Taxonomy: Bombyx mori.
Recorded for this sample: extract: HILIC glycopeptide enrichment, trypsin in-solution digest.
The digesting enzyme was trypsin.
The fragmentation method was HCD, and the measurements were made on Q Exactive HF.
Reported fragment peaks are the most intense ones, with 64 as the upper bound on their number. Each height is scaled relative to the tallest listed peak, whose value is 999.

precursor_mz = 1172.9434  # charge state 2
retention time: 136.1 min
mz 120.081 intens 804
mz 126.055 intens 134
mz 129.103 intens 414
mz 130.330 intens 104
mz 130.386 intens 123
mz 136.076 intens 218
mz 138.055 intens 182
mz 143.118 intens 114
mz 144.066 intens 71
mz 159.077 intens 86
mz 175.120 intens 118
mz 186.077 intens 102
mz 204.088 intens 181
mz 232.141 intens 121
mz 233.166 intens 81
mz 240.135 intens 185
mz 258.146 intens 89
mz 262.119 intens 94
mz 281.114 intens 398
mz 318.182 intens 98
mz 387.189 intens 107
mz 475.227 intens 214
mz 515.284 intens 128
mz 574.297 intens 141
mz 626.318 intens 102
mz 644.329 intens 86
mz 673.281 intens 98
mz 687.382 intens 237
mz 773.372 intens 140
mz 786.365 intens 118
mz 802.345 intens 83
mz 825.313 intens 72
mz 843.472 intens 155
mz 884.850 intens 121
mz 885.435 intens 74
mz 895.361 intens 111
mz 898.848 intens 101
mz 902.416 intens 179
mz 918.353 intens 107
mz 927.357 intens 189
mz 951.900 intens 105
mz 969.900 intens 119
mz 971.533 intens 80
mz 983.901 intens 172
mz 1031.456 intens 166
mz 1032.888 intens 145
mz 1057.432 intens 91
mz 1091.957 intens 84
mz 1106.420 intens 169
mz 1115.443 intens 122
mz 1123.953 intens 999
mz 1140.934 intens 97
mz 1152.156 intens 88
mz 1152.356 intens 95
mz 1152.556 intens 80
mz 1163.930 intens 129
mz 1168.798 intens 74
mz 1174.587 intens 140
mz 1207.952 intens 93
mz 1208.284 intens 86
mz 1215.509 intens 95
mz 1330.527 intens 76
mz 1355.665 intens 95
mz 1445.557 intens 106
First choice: KEEKEEEES[+79.9663]DDDM[+15.9949]GFGLFD (confidence 95%)
Chemical formula: C94H138N21O45PS | Calculated mass: 2343.8614 Da | Error: +4.6 ppm | Share of listed intensity explained: 51% | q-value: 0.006 | Neutral mass: 2343.872 Da | Order not fixed by the main ion series: K1-E2, S9-D12, M13-L17
What each peak is: Imm-F (120.081) | b_2-18 (240.135) | b_2 (258.146) | int GFG (262.119) | y_2 (281.114) | int FGL (318.182) | b_3 (387.189) | b_4 (515.284) | b_5-18 (626.318) | b_5 (644.329) | b_6 (773.372) | y_7 (802.345) | b_14-98^2+ (825.313) | b_15-98^2+ (898.848) | b_7 (902.416) | b_16-98^2+ (927.357) | b_17-98^2+ (983.901) | b_8 (1031.456) | b_17^2+ (1032.888) | b_18-98^2+ (1057.432) | b_18^2+ (1106.420) | precursor-98^2+ (1123.953) | precursor-18^2+ (1163.930) | b_10-98 (1215.509) | b_11-98 (1330.527) | b_12-98 (1445.557)